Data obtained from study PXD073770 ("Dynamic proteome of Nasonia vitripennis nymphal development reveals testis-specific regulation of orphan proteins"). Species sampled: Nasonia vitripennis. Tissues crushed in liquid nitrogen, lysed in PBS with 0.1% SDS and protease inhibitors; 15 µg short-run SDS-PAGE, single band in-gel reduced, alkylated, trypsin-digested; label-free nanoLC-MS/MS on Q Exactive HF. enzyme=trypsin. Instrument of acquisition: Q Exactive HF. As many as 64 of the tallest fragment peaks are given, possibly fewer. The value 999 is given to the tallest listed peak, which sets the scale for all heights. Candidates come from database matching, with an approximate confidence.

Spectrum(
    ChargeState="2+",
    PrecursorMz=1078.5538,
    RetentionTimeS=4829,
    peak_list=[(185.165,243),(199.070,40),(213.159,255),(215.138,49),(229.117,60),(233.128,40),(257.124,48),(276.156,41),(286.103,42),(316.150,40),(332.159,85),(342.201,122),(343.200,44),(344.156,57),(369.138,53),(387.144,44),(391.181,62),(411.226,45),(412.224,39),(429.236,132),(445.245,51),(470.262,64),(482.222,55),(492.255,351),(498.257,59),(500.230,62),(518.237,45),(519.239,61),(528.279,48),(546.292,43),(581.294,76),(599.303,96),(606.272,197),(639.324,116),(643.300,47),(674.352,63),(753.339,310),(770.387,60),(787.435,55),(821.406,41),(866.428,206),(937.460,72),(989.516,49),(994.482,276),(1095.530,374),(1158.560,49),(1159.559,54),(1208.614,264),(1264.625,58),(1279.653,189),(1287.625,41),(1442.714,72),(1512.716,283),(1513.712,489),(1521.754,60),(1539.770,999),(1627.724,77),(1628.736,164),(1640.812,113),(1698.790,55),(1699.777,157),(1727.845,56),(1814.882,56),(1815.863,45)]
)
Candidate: LVESSTPYALTGAIFSQDEK, probability 0.90
Molecular formula: C96H150N22O34
Precursor mass error: +11.4 ppm
Matched intensity: 62%
Bond coverage: 17 of 19
Protein: Multifunctional fusion protein (A0A7M7LJ07)
Position in protein: 473-492
Order not fixed by the main ion series: L1-V2, E19-K20
Fragment annotation: 185.165 [a2+] | 213.159 [b2+] | 215.138 [int LT] | 229.117 [int VE] | 276.156 [y2+] | 316.150 [int VES] | 332.159 [int PYA] | 342.201 [b3+] | 391.181 [y3+] | 411.226 [b4-H2O+] | 429.236 [b4+] | 445.245 [int PYAL] | 498.257 [b5-H2O+] | 519.239 [y4+] | 546.292 [int PYALT] | 599.303 [b6-H2O+] | 606.272 [y5+] | 753.339 [y6+] | 770.387 [y14++] | 866.428 [y7+] | 937.460 [y8+] | 994.482 [y9+] | 1095.530 [y10+] | 1208.614 [y11+] | 1279.653 [y12+] | 1442.714 [y13+] | 1521.754 [y14-H2O+] | 1539.770 [y14+] | 1640.812 [y15+] | 1727.845 [y16+] | 1814.882 [y17+]